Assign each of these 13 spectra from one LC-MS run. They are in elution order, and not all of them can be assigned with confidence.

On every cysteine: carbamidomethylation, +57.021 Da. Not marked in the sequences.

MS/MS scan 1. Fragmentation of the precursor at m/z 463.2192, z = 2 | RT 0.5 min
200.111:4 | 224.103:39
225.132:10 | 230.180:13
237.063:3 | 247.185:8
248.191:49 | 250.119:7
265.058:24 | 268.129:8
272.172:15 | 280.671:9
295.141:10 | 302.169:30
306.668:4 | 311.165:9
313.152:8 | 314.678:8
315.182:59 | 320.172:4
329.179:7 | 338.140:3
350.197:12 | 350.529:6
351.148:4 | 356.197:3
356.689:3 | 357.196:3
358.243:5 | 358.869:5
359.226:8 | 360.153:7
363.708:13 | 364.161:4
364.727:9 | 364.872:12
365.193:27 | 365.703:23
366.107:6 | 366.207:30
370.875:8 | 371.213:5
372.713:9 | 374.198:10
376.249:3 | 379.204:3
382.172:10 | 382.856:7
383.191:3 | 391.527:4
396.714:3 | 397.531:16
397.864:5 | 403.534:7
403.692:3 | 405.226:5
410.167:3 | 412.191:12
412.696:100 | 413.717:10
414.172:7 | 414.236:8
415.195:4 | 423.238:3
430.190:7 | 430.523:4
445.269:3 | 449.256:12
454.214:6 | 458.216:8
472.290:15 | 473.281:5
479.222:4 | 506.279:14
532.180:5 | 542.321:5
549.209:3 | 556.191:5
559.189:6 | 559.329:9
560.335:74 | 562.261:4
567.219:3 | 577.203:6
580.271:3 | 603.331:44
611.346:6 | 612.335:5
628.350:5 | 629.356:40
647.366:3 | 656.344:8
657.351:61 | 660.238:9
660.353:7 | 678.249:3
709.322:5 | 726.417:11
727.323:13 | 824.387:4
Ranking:
  TPS[Phospho]PSQPK[Label:2H(4)], 0.99
Ion assignments: y2-H2O = 230.180, y2 = 248.191, b3-H3PO4 = 268.129, y5++ = 280.671, int(PSQ-H2O) = 295.141, int(PSQ) = 313.152, y6-H3PO4++ = 315.182, y3-NH3 = 359.226, y7-H3PO4++ = 363.708, b3 = 366.107, y3 = 376.249, y7-H2O++ = 403.692, y7++ = 412.696, parent-H3PO4++ = 414.236, y4-H2O = 445.269, parent-H2O++ = 454.214, b5-H2O = 532.180, y5-H2O = 542.321, y5 = 560.335, int(PS[Phospho]PSQ) = 577.203, b6-H3PO4 = 580.271, y6-H3PO4 = 629.356, b6-H2O = 660.238, b6 = 678.249, y6-H2O = 709.322, y7-H3PO4 = 726.417, y7 = 824.387

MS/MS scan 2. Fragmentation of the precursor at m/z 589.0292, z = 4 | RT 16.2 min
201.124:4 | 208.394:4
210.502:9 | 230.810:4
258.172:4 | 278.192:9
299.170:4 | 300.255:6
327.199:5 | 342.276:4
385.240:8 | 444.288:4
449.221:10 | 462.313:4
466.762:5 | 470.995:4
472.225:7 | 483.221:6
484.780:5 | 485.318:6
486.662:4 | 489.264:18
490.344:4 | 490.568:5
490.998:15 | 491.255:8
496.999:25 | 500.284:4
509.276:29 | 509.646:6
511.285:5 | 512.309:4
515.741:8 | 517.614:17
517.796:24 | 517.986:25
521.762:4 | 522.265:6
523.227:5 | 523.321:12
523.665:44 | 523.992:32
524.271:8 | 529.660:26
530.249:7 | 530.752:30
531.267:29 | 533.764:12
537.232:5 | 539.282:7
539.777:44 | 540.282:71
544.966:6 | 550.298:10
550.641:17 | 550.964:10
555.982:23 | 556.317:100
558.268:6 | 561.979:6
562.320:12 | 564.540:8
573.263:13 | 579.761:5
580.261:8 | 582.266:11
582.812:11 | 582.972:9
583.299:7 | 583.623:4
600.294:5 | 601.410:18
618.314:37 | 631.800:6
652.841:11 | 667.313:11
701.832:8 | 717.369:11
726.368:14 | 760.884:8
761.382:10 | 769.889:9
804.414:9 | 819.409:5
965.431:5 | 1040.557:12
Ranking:
  R[Label:13C(6)]NS[Phospho]R[Label:13C(6)]TEEPTVASESVENGHR[Label:13C(6)], 0.55
  R[Label:13C(6)]NSR[Label:13C(6)]T[Phospho]EEPTVASESVENGHR[Label:13C(6)], 0.30
These differ only in where the modification sits.
Ion assignments, taking the likeliest candidate: b7++ = 483.221, y4 = 489.264, b8-NH3++ = 523.227, parent-H3PO4++++ = 564.540, b9-H2O++ = 573.263, b9++ = 582.266, b10-H3PO4++ = 582.812, y5-H2O = 600.294, y5 = 618.314, b10++ = 631.800, b11++ = 667.313, b12-H2O++ = 701.832, y6 = 717.369, b13-H3PO4++ = 726.368, b14-H3PO4++ = 769.889, y7 = 804.414, b15-H3PO4++ = 819.409, b7 = 965.431

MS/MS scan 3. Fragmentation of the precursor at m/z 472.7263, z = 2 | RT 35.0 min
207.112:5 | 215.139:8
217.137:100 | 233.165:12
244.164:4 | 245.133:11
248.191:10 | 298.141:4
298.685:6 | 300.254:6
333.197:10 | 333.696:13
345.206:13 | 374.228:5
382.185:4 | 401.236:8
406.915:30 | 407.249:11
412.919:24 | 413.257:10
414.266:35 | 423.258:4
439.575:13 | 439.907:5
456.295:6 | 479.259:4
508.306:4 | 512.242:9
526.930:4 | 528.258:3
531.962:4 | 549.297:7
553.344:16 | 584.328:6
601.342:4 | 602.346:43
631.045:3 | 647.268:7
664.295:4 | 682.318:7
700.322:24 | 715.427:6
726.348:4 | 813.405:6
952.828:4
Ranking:
  MISTPS[Phospho]PK[Label:2H(4)], 0.98
Ion assignments: a2 = 217.137, b2 = 245.133, y2 = 248.191, y5-H2O++ = 298.141, y4-H3PO4 = 414.266, y4 = 512.242, y6-H3PO4 = 602.346, y6-H2O = 682.318, y6 = 700.322, y7-H3PO4 = 715.427, y7 = 813.405

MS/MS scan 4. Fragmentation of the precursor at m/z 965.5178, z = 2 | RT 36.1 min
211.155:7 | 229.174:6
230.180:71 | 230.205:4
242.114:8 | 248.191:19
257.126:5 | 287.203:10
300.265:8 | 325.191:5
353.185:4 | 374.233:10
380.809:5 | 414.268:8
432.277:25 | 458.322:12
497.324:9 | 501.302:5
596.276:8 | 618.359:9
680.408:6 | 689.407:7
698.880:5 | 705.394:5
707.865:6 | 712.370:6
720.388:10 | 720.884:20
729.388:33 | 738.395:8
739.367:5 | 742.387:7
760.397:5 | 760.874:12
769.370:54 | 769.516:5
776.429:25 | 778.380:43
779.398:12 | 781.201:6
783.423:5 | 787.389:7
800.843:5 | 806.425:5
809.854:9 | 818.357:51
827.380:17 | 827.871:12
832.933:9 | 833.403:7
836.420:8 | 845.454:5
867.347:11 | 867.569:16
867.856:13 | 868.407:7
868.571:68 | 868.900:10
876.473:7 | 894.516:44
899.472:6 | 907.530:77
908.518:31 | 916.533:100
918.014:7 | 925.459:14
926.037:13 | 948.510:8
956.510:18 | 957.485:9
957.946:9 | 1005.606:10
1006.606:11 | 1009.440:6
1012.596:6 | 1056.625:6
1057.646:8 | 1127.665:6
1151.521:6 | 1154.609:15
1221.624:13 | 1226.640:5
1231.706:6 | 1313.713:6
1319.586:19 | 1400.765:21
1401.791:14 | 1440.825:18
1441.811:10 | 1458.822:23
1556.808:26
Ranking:
  SGPK[Label:2H(4)]PFSAPK[Label:2H(4)]PQTS[Phospho]PSPK[Label:2H(4)], 0.75
Ion assignments: y2-H2O = 230.180, b3 = 242.114, y2 = 248.191, int(GPK[Label:2H(4)]) = 287.203, b4 = 374.233, y4-H2O = 414.268, y4 = 432.277, y5-H3PO4 = 501.302, b6 = 618.359, b7 = 705.394, b8 = 776.429, b16-H2O++ = 832.933, b16-NH3++ = 833.403, parent-H3PO4++ = 916.533, parent-H2O++ = 956.510, b10 = 1005.606, b10 isotope = 1006.606, y10-H3PO4 = 1056.625, y11-H3PO4 = 1127.665, y10 = 1154.609, y14-H3PO4 = 1458.822, y14 = 1556.808

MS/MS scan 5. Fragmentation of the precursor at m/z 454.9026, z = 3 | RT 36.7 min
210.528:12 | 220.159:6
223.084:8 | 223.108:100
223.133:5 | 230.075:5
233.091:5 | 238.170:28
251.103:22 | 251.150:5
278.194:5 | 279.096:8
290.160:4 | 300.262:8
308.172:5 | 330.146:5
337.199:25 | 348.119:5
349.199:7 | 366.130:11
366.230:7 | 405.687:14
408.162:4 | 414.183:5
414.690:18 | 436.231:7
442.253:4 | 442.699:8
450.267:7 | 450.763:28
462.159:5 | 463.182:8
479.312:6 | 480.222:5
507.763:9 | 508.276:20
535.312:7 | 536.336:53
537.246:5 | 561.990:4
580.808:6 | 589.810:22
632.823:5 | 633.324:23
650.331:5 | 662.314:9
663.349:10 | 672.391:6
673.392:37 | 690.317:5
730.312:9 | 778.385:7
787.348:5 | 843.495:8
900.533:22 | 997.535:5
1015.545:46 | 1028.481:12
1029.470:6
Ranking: not identified

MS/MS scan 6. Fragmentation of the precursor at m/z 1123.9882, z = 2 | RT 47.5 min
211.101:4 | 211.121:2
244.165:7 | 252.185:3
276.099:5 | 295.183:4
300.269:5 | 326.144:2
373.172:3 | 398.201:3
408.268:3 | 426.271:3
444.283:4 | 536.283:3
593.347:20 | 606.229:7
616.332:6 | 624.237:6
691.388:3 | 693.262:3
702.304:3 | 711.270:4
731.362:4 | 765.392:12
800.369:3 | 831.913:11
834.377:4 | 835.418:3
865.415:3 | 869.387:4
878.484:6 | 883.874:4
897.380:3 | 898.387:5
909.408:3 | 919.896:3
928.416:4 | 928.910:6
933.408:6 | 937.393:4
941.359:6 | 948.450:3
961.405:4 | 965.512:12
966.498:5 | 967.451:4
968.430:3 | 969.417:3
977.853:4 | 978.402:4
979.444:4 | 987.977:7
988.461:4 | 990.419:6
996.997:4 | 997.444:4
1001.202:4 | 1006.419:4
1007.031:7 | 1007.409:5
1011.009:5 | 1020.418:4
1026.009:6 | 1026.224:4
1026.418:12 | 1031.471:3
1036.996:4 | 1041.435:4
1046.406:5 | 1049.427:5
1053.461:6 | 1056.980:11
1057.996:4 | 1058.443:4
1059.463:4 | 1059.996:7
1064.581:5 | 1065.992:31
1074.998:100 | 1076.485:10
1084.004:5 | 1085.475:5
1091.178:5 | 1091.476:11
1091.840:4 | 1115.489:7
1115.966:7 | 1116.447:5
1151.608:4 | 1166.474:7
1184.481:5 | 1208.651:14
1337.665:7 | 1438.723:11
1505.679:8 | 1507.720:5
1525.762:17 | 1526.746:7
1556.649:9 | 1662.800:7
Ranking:
  S[Phospho]SGGSEHSTEGSVSLGDGQLNR[Label:13C(6)], 0.70
  SSGGS[Phospho]EHSTEGSVSLGDGQLNR[Label:13C(6)], 0.20
  SS[Phospho]GGSEHSTEGSVSLGDGQLNR[Label:13C(6)], 0.05
These differ only in where the modification sits.
Ion assignments, taking the likeliest candidate: y2 = 295.183, int(HST) = 326.144, int(EGSV) = 373.172, y3 = 408.268, y5 = 593.347, b7-H3PO4 = 624.237, b8-H3PO4 = 711.270, y7 = 765.392, y16++ = 831.913, y8 = 878.484, b10-H3PO4 = 941.359, y9 = 965.512, y20-H2O++ = 987.977, y20-NH3++ = 988.461, y21-H2O++ = 1031.471, y10 = 1064.581, parent-H3PO4++ = 1074.998, parent-NH3++ = 1115.489, y11 = 1151.608, b13-H3PO4 = 1184.481, y12 = 1208.651, y13 = 1337.665, y14 = 1438.723, y15-H2O = 1507.720, y15 = 1525.762, b17-H3PO4 = 1556.649, y16 = 1662.800

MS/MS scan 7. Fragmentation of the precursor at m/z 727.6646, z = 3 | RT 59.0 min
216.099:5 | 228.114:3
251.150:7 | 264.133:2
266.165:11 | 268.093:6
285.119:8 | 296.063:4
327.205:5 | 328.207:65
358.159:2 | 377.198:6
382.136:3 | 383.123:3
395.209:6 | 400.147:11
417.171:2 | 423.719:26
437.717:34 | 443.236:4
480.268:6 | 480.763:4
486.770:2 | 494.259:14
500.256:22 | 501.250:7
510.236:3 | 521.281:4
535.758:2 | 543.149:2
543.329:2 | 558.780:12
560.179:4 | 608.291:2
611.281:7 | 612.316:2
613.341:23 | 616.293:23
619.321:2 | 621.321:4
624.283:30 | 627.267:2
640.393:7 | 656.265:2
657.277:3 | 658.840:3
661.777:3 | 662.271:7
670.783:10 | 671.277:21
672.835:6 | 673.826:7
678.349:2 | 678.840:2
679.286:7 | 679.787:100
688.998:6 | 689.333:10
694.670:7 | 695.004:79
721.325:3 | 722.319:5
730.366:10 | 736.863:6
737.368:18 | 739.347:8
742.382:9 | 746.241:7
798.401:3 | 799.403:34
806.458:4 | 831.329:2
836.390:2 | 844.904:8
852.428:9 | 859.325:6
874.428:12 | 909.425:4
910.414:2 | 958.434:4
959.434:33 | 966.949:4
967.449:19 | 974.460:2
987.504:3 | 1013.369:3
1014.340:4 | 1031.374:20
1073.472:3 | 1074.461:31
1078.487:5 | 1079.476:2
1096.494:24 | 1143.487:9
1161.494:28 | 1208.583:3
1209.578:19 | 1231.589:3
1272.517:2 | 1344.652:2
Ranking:
  YS[Phospho]R[Label:13C(6)]NDLHLEDIQTDEDK[Label:2H(4)], 0.99
Ion assignments: y2 = 266.165, int(LED) = 358.159, y3-H2O = 377.198, y3 = 395.209, b7-H3PO4++ = 437.717, b8-H3PO4++ = 494.259, y4 = 510.236, b9-H3PO4++ = 558.780, y5 = 611.281, b10-H3PO4++ = 616.293, b5-H3PO4 = 624.283, b11-H3PO4++ = 672.835, y11++ = 673.826, parent-H3PO4+++ = 695.004, y6-H2O = 721.325, y6-NH3 = 722.319, y12++ = 730.366, b12-H3PO4++ = 736.863, b6-H3PO4 = 737.368, y6 = 739.347, b13++ = 836.390, y14++ = 844.904, y7 = 852.428, b7-H3PO4 = 874.428, b15-H3PO4++ = 909.425, b16-H3PO4++ = 966.949, y8 = 967.449, b8-H3PO4 = 987.504, y9-H2O = 1078.487, y9-NH3 = 1079.476, y9 = 1096.494, y10 = 1209.578, b10-H3PO4 = 1231.589, b11-H3PO4 = 1344.652

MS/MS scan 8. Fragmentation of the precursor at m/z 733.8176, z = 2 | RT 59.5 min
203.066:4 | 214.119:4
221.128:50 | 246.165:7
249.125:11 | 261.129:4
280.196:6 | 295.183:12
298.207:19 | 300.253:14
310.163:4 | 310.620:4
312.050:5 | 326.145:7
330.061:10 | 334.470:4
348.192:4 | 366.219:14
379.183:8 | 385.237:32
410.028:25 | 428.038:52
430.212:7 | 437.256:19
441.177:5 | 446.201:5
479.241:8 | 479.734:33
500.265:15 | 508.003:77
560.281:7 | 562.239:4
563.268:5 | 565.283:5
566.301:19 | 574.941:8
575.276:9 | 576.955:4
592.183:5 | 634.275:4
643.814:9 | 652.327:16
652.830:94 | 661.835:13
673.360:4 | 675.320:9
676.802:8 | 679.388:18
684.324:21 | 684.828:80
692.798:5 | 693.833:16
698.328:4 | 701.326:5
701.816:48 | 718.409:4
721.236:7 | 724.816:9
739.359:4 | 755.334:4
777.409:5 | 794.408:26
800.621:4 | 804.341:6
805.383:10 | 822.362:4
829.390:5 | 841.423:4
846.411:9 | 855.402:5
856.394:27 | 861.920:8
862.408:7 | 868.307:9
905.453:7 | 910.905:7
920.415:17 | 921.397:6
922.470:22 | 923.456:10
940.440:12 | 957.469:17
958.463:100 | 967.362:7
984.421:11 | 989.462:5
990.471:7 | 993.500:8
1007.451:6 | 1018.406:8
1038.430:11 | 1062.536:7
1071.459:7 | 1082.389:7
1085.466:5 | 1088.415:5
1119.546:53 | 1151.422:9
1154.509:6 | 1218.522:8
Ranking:
  R[Label:13C(6)]M[Oxidation]S[Phospho]DEFVDSFK[Label:2H(4)], 0.95
Ion assignments: b2-CH4SO = 246.165, y2-H2O = 280.196, y2 = 298.207, b2 = 310.163, b3-H3PO4 = 379.183, y3 = 385.237, y4 = 500.265, b4 = 592.183, parent-H3PO4++ = 684.828, parent-CH4SO++ = 701.816, b5 = 721.236, parent-H2O++ = 724.816, b6 = 868.307, b7 = 967.362, b8-H3PO4 = 984.421, y8 = 990.471, b9-H3PO4 = 1071.459, b8 = 1082.389, b9-H2O = 1151.422, b10-H3PO4 = 1218.522

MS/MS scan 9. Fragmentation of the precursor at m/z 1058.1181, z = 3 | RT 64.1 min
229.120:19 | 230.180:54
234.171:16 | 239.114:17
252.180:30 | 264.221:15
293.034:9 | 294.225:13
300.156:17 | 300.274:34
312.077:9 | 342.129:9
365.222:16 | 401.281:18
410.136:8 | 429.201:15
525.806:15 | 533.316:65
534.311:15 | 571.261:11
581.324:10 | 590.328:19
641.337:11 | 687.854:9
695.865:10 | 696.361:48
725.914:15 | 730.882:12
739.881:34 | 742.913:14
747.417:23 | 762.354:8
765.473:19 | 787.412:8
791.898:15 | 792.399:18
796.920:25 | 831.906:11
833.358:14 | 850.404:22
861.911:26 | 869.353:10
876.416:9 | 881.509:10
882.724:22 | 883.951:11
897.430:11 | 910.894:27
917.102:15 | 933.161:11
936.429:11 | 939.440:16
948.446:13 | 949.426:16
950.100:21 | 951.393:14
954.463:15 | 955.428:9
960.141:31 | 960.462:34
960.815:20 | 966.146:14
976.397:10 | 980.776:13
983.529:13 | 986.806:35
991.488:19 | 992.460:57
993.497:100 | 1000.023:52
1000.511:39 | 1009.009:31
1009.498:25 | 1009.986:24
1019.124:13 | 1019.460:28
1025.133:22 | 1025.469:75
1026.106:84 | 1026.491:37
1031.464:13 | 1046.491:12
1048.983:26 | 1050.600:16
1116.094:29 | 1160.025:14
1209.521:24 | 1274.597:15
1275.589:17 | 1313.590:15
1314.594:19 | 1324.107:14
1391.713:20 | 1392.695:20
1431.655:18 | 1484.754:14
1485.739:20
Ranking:
  LDAEPK[Label:2H(4)]PCS[Phospho]DTNSDS[Phospho]PDEGLDHNIHIK[Label:2H(4)], 0.50
  LDAEPK[Label:2H(4)]PCS[Phospho]DTNS[Phospho]DSPDEGLDHNIHIK[Label:2H(4)], 0.15
  LDAEPK[Label:2H(4)]PCSDT[Phospho]NSDS[Phospho]PDEGLDHNIHIK[Label:2H(4)], 0.10
These differ only in where the modification sits.
Ion assignments, taking the likeliest candidate: b2 = 229.120, y2 = 264.221, b3 = 300.156, y3 = 401.281, b4 = 429.201, y9++ = 525.806, y10-H2O++ = 581.324, y10++ = 590.328, b6-NH3 = 641.337, y12-NH3++ = 687.854, y12++ = 696.361, y13-H3PO4++ = 730.882, y6 = 765.473, y15-H3PO4++ = 831.906, b8-H2O = 897.430, y17-H3PO4++ = 939.440, parent-H3PO4+++ = 1025.469, y9 = 1050.600, b12-H3PO4 = 1314.594, y12 = 1391.713

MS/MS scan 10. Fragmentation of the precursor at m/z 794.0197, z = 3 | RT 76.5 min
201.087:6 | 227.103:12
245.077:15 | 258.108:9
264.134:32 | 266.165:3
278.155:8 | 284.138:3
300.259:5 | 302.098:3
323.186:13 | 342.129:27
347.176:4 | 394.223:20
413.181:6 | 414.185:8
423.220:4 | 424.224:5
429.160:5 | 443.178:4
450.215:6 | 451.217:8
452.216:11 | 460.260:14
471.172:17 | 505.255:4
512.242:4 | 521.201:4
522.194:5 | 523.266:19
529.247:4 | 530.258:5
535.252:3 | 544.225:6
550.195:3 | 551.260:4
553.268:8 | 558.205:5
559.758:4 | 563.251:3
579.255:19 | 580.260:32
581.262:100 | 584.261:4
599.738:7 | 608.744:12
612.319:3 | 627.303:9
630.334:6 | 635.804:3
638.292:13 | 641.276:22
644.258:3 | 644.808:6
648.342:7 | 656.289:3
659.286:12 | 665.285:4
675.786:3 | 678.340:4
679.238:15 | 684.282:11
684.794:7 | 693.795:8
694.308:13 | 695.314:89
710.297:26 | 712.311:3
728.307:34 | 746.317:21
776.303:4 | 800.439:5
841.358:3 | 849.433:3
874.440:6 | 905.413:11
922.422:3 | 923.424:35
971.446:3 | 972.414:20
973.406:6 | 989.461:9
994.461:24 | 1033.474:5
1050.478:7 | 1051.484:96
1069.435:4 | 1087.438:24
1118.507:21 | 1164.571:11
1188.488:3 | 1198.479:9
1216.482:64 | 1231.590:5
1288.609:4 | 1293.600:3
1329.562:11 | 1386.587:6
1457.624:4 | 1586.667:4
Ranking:
  R[Label:13C(6)]DS[Phospho]LTSPEDELGAEVGDEAGDK[Label:2H(4)], 0.99
Ion assignments: int(AE) = 201.087, int(PE) = 227.103, int(ED) = 245.077, int(GAE) = 258.108, y2 = 266.165, b2 = 278.155, int(GDE) = 302.098, y3 = 323.186, int(PED) = 342.129, b3-H3PO4 = 347.176, y4 = 394.223, b7-H2O++ = 413.181, int(SPED) = 429.160, b4-H3PO4 = 460.260, int(PEDE) = 471.172, y5-H2O = 505.255, y5 = 523.266, b9++ = 544.225, b10-H3PO4++ = 559.758, b10-H2O++ = 599.738, b10++ = 608.744, y6 = 638.292, b5-H2O = 641.276, b12-H3PO4++ = 644.808, b6-H3PO4 = 648.342, b5 = 659.286, b11++ = 665.285, b12-H2O++ = 684.794, b12++ = 693.795, y7 = 695.314, b6-H2O = 728.307, b6 = 746.317, b8-H3PO4 = 874.440, y9-H2O = 905.413, y9 = 923.424, b8 = 972.414, b9-H3PO4 = 989.461, y10 = 994.461, y11-H2O = 1033.474, y11 = 1051.484, b9-H2O = 1069.435, b9 = 1087.438, b10-H3PO4 = 1118.507, y12 = 1164.571, a10 = 1188.488, b10-H2O = 1198.479, b10 = 1216.482, b11-H3PO4 = 1231.590, b12-H3PO4 = 1288.609, y13 = 1293.600, b11 = 1329.562, b12 = 1386.587, b13 = 1457.624, b14 = 1586.667

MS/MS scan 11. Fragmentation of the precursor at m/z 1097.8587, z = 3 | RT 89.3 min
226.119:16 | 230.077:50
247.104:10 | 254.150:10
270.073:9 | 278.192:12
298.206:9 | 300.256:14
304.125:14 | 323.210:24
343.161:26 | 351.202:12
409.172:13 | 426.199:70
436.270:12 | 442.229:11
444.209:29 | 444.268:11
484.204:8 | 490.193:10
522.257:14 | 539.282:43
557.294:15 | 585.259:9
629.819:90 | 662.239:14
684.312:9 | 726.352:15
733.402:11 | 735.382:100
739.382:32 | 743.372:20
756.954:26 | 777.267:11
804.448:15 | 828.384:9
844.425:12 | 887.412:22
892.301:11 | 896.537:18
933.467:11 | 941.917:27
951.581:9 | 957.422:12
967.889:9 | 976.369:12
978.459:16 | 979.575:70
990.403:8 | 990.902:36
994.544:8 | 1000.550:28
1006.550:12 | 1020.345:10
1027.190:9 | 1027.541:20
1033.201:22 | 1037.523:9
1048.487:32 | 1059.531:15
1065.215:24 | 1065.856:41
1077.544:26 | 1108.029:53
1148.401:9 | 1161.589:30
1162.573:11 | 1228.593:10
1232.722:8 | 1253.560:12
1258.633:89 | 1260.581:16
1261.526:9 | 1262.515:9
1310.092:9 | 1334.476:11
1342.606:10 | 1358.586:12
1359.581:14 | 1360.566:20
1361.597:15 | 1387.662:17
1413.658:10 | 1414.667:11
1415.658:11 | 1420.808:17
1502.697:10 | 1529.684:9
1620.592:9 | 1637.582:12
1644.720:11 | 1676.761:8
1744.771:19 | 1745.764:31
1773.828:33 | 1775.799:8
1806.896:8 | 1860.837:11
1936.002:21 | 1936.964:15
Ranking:
  T[Phospho]PPR[Label:13C(6)]DLPTIPGVTSPSSDEPPMEASQSHLR[Label:13C(6)], 0.90
Ion assignments: int(PGV) = 254.150, int(PGVTS) = 442.229, b9++ = 539.282, y11++ = 629.819, y6 = 733.402, y7 = 804.448, y16++ = 887.412, y8 = 933.467, b9-H3PO4 = 979.575, y29+++ = 1037.523, b9-H2O = 1059.531, parent-H3PO4+++ = 1065.215, b9 = 1077.544, y21++ = 1108.029, y10 = 1161.589, b12-H3PO4 = 1232.722, y11 = 1258.633, y12 = 1387.662, b14-H3PO4 = 1420.808, y13 = 1502.697, y15 = 1676.761, y16 = 1773.828, y17 = 1860.837, b19-H3PO4 = 1936.002

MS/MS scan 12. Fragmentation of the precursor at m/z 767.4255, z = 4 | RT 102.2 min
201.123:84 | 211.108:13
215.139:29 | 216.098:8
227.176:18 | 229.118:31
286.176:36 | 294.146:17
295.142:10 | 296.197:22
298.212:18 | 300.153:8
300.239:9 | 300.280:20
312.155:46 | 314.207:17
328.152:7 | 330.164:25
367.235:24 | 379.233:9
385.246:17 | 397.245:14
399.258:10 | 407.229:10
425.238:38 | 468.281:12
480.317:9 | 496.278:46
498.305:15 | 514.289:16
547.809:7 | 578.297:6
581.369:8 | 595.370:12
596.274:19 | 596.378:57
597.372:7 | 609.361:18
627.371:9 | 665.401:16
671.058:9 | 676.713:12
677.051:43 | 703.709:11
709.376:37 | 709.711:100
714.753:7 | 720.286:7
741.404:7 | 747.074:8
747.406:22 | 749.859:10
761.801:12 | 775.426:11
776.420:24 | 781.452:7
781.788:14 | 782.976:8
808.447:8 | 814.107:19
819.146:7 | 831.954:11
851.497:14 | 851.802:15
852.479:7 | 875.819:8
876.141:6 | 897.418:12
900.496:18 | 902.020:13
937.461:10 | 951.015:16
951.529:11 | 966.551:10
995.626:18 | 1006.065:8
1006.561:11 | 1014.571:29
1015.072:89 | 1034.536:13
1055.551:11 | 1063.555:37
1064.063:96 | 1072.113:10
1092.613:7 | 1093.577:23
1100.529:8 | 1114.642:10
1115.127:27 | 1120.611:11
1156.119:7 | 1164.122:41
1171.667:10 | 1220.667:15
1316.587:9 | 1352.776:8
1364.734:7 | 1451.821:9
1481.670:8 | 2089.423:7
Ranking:
  EVTLALLSLPETHLVTQQPTK[Label:2H(4)]S[Phospho]PGK[Label:2H(4)]ER[Label:13C(6)], 0.98
Ion assignments: a2 = 201.123, b2-H2O = 211.108, int(TL) = 215.139, int(LL) = 227.176, b2 = 229.118, int(TLA) = 286.176, int(VTL-H2O) = 296.197, int(LAL) = 298.212, b3-H2O = 312.155, int(VTL) = 314.207, int(PET) = 328.152, b3 = 330.164, int(VTLA) = 385.246, y7-H3PO4++ = 399.258, b4-H2O = 425.238, b5-H2O = 496.278, y9-H3PO4++ = 498.305, b5 = 514.289, int(PETHL) = 578.297, y5 = 596.378, b6-H2O = 609.361, b6 = 627.371, y6-H3PO4 = 665.401, y18+++ = 709.711, y19+++ = 747.406, y13++ = 775.426, y20+++ = 776.420, y14-H3PO4++ = 782.976, y21+++ = 814.107, y14++ = 831.954, y15-H3PO4++ = 851.497, y22+++ = 851.802, y15++ = 900.496, y16-H3PO4++ = 902.020, y16++ = 951.015, y17-H3PO4++ = 966.551, y9-H3PO4 = 995.626, y18-H3PO4++ = 1015.072, y18-NH3++ = 1055.551, y18++ = 1064.063, y9 = 1093.577, y20-H3PO4++ = 1115.127, y19++ = 1120.611, y20++ = 1164.122, y21-H3PO4++ = 1171.667, y21++ = 1220.667, y12-H3PO4 = 1352.776

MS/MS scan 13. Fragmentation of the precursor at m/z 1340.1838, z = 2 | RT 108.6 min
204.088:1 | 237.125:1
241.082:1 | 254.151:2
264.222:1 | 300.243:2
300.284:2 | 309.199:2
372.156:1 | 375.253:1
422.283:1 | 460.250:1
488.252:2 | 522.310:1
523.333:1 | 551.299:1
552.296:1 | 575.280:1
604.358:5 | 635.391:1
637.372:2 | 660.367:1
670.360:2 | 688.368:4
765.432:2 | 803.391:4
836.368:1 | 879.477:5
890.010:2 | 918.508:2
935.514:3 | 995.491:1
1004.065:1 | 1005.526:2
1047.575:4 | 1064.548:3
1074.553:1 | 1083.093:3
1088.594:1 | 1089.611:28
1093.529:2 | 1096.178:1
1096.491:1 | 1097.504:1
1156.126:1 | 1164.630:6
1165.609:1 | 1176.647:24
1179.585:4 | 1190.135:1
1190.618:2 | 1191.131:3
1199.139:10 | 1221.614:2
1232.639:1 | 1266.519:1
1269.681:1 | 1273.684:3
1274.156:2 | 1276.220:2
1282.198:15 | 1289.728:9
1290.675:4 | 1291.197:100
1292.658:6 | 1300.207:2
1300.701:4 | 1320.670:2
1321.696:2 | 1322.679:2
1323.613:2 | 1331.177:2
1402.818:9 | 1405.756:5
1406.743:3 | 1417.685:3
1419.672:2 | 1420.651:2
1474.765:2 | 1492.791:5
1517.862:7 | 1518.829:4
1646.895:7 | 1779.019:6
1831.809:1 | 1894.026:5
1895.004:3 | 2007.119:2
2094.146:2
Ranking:
  ALS[Phospho]YASLDK[Label:2H(4)]EDLLSPINQNTLQR[Label:13C(6)], 0.99
Ion assignments: b3-H3PO4 = 254.151, y2 = 309.199, y3 = 422.283, b5-H3PO4 = 488.252, y4 = 523.333, b6-H3PO4 = 575.280, y5 = 637.372, b7-H3PO4 = 688.368, y6 = 765.432, b8-H3PO4 = 803.391, y7 = 879.477, y15++ = 890.010, b9-H3PO4 = 935.514, y17++ = 1004.065, y18++ = 1047.575, b10-H3PO4 = 1064.548, y19++ = 1083.093, y9 = 1089.611, y20-NH3++ = 1156.126, y20++ = 1164.630, y10 = 1176.647, b11-H3PO4 = 1179.585, y21-H3PO4++ = 1199.139, y11 = 1289.728, parent-H3PO4++ = 1291.197, b12-H3PO4 = 1292.658, parent-H2O++ = 1331.177, y12 = 1402.818, b13-H3PO4 = 1405.756, b14-H3PO4 = 1492.791, y13 = 1517.862, y14 = 1646.895, y15 = 1779.019, y16 = 1894.026, y17 = 2007.119, y18 = 2094.146

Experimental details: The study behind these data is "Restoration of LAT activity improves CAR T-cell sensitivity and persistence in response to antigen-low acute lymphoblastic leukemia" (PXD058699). The biological material was derived from Homo sapiens. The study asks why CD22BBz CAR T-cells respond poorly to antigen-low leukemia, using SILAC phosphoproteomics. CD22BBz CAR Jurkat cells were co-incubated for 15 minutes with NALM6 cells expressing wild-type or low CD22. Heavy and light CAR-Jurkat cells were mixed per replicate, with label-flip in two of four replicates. Conditions of this sample: strain: Jurkat (CD22BBz CAR clone) co-incubated with NALM6; material: cells; time: 15 min co-incubation; extract: phosphopeptides (TiO2 and Fe-NTA enrichment); fraction: high pH fraction 5. Protein cleavage by trypsin. Fragment spectra were generated by HCD and measured on Q Exactive HF-X.